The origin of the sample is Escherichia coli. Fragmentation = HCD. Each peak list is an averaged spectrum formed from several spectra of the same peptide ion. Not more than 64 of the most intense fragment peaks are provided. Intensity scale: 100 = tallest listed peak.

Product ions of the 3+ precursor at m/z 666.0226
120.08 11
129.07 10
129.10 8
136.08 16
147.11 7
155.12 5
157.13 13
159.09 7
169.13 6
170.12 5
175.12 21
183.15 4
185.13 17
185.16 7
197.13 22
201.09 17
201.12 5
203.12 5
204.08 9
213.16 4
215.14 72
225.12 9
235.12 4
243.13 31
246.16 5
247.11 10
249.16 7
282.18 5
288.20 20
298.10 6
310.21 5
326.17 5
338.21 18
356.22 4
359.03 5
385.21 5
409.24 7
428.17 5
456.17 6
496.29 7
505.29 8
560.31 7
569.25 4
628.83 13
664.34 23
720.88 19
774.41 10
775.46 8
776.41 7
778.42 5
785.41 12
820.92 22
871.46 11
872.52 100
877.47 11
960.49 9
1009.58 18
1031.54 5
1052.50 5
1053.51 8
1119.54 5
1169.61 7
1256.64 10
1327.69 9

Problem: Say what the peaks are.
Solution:
y1 +R	175.12
y2 +L	288.20
y7	775.46
y8 +P	872.52
y9 +H	1009.58
y9^2	505.29
y10 +C[+57.0215]	1169.61
y11 +S	1256.64
y11^2	628.83
y12 +A	1327.69
y12^2	664.34
y13^2 +I	720.88
y14^2 +E	785.41
y15^2 +A	820.92
y16^2 +I	877.47
b2 +EI	243.13
b3 +I	356.22
y9-18^2	496.29
y14-18^2	776.41
b2-18	225.12
b3-18	338.21
b4-18	409.24
a2	215.14
int(IA-28)	157.13
int(IA)	185.13
int(VL-28)	185.16
int(AE)	201.09
int(VL)	213.16
int(HP)	235.12
int(C[+57.0215]H)	298.10
int(AEIA)	385.21
int(ASC[+57.0215]H)	456.17

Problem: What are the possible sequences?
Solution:
#1 EIIAEIASC[+57.0215]HPSTSVLLR (confidence 99%)

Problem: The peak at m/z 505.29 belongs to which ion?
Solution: The ion at m/z 505.29 is y9^2, corresponding to the last 9 residues (HPSTSVLLR), charge 2+.

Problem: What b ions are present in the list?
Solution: b2 and b3.

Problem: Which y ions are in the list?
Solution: y1, y2, y7, y8, y9, y10, y11, y12, y13, y14, y15 and y16.